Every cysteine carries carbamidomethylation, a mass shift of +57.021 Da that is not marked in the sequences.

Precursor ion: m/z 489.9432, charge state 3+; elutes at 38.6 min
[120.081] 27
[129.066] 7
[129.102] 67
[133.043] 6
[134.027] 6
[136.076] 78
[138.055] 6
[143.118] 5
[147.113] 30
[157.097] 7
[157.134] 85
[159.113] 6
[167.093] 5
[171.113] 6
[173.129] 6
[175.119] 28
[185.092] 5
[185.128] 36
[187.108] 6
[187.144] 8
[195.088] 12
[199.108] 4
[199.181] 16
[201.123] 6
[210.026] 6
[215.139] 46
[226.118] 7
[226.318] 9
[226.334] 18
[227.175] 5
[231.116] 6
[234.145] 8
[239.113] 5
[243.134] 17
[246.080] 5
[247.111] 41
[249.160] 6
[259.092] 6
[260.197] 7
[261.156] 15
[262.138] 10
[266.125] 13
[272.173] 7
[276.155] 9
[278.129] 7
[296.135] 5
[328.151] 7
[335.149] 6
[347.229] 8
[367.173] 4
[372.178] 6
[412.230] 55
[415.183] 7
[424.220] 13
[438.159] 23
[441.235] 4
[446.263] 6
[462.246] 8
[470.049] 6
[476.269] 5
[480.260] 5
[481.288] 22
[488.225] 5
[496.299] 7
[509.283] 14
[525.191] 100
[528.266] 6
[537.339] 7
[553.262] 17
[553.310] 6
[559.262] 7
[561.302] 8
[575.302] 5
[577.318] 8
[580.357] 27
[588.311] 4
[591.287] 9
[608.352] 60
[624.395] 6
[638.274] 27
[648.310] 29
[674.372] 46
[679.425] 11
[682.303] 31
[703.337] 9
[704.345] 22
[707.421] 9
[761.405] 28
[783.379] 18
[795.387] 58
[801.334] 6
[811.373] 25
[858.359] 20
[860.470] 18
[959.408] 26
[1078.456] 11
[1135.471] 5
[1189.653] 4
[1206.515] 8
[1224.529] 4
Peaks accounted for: y1 = 147.113; y2 = 234.145; y3 = 347.229; y4 = 476.269; y5 = 577.318; y6 = 674.372; y7 = 761.405; y8 = 860.470; b4 = 412.230; b5 = 509.283; b6 = 608.352; b7 = 707.421; b11(2+) = 561.302; y1-H2O = 129.102; a5 = 481.288; a6 = 580.357; a7 = 679.425
Rank 1: RAPSPVVSPTELSK
Assignment confidence: very high, 99%
Mods: none
Chemical formula: C64H110N18O21
Precursor error: -1.0 ppm
Intensity explained: 26%
Cleavages seen: 10 of 13
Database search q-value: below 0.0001
Measured neutral mass: 1466.808 Da

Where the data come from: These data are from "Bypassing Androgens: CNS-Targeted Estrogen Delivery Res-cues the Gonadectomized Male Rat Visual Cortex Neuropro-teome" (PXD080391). The biological source of the sample is Rattus norvegicus. Experimental condition: strain: Brown Norway; material: visual cortex. Digestion of the proteins employed trypsin. MS/MS acquired on Orbitrap Exploris 480.